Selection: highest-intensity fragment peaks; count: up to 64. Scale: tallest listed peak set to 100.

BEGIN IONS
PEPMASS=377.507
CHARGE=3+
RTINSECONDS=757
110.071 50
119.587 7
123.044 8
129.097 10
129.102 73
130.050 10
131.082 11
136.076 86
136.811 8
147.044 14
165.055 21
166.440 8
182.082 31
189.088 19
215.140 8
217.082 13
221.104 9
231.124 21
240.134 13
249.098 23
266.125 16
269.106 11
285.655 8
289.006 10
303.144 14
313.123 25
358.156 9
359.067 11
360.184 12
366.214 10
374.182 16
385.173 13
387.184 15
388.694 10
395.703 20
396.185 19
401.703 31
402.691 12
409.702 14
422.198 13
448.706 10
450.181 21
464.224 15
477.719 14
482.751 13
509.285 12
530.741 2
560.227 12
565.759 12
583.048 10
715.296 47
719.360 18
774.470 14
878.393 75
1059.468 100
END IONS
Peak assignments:
1059.47,y8+
136.08,Imm-Y
110.07,Imm-H
715.30,y5+
182.08,y1+
313.12,y2+
450.18,y3+
409.70,b7++
477.72,y7-H2O++
422.20,y6++
560.23,y4-H2O+
565.76,p++
131.08,a2+
358.16,y5++
Rank 1: ASEKHQHMY (near certain, 99%)
PTMs: none
Elemental formula: C48H71N15O15S
Bond coverage: 6 of 8
Source protein: Carnitine O-palmitoyltransferase 1, liver isoform (CPT1A, P50416)
Residues: 636-644
Measured neutral mass: 1129.499 Da
Order not fixed by the main ion series: S2-E3, H5-Q6

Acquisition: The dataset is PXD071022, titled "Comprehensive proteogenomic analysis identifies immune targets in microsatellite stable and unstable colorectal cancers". Sample: Homo sapiens. Recorded for this sample: material: primary tumor tissue (colon); clinical group: colorectal signet ring cell carcinoma; extract: HLA class I peptides (W6/32 immunoprecipitation). A protease was not used on the sample before the peptides were measured. The mass spectrometer was Orbitrap Ascend.